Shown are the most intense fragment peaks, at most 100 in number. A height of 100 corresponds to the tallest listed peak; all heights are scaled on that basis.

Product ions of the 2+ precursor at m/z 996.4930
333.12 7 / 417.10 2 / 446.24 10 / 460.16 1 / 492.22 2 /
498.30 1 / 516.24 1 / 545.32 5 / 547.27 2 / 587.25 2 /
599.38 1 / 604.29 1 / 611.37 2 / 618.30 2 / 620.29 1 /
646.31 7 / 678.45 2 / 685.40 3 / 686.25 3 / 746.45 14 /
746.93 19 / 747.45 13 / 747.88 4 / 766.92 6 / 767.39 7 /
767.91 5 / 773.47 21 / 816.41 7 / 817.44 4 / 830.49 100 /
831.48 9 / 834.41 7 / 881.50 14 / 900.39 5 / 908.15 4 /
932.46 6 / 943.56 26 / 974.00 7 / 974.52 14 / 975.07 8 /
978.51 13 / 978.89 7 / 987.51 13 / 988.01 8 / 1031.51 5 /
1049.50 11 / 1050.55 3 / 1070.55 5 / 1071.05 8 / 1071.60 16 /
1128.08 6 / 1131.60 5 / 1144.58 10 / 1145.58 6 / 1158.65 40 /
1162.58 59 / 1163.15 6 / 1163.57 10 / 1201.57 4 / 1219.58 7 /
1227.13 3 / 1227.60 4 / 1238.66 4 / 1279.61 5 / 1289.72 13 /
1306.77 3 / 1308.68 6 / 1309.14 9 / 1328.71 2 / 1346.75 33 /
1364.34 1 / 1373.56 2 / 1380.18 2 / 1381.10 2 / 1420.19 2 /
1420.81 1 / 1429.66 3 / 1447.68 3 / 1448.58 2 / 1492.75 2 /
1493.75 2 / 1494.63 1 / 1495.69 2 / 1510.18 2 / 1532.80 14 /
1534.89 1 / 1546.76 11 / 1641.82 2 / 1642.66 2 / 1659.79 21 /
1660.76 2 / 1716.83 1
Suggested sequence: MVTQWGMSQIGPMVIGEK
Est. probability: 0.99
Mods: none; Chemical formula: C87H142N22O25S3; Precursor error: +1.8 ppm; Intensity explained: 66%; Bond coverage: 13 of 17; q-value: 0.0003; Species: Acidithiobacillus caldus; Neutral mass: 1990.971 Da
Peak labels:
ion	m/z
y3	333.12
y4	446.24
y5	545.32
a5	618.30
b5	646.31
b6-H2O	685.40
y14 2+	766.92
y7	773.47
b7-H2O	816.41
y8	830.49
y8 M+1	831.48
b7	834.41
y16 2+	881.50
y9	943.56
precursor-H2O 2+	987.51
b9-H2O	1031.51
b9	1049.50
b9 M+1	1050.55
y10	1071.60
b10-H2O	1144.58
y11	1158.65
b10	1162.58
b11-H2O	1201.57
b11	1219.58
y12	1289.72
y13-H2O	1328.71
y13	1346.75
b13-H2O	1429.66
b13	1447.68
b13 M+1	1448.58
y14	1532.80
b14	1546.76
b15-H2O	1641.82
b15	1659.79
b16	1716.83

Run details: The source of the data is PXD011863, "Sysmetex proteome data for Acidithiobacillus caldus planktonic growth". The sample originates from Acidithiobacillus caldus. Sample details: material: planktonic cells. Digestion of the proteins employed trypsin. Measurements were performed with LTQ Orbitrap Elite as the instrument. MS2 resolution: low (0.5 m/z tolerance).